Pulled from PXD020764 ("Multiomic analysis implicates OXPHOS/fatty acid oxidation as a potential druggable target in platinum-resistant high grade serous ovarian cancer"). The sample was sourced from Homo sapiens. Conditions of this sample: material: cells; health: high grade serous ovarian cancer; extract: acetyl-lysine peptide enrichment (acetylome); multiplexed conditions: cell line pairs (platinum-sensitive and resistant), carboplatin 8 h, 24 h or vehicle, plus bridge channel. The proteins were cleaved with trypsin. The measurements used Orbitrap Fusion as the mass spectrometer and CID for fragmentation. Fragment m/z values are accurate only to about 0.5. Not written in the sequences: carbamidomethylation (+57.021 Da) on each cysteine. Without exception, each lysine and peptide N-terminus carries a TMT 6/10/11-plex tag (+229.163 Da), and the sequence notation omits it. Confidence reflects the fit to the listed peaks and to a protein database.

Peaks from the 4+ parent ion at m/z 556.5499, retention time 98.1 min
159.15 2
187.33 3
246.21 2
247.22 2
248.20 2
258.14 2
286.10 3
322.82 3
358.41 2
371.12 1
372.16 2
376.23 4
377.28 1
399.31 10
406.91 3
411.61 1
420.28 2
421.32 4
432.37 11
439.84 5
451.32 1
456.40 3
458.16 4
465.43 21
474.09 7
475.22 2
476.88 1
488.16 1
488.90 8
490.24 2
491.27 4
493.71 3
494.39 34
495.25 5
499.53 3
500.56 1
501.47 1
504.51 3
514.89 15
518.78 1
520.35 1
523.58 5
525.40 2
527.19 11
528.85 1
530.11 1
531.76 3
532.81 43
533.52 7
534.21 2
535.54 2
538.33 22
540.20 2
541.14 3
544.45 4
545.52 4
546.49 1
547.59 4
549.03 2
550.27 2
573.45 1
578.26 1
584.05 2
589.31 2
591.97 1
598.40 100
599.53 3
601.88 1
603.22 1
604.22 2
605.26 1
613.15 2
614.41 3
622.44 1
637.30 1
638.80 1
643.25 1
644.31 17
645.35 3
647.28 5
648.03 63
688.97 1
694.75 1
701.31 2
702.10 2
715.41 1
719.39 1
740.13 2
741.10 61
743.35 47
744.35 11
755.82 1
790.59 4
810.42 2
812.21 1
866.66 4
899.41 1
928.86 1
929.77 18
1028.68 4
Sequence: EVWVWVMGEHHLDK
Probability correct: 0.99
Next best: none close
Modifications: only the fixed ones
Formula: C98[13C]8H157N23[15N]2O25S
Calculated mass: 2222.1712 Da
Source protein: SH2 domain-containing protein 4A (SH2D4A, Q9H788)
Neutral mass: 2222.170 Da
Annotation:
| m/z | ion |
|---|---|
| 376.23 | y1 |
| 491.27 | y2 |
| 246.21 | y2^2 |
| 604.22 | y3 |
| 439.84 | y5^2 |
| 532.81 | y7^2 |
| 598.40 | y8^2 |
| 399.31 | y8^3 |
| 648.03 | y9^2 |
| 432.37 | y9^3 |
| 741.10 | y10^2 |
| 494.39 | y10^3 |
| 790.59 | y11^2 |
| 458.16 | b2 |
| 644.31 | b3 |
| 743.35 | b4 |
| 465.43 | b5^2 |
| 1028.68 | b6 |
| 514.89 | b6^2 |
| 810.42 | b11^2 |
| 377.28 | y1 13C |
| 645.35 | b3 13C |
| 744.35 | b4 13C |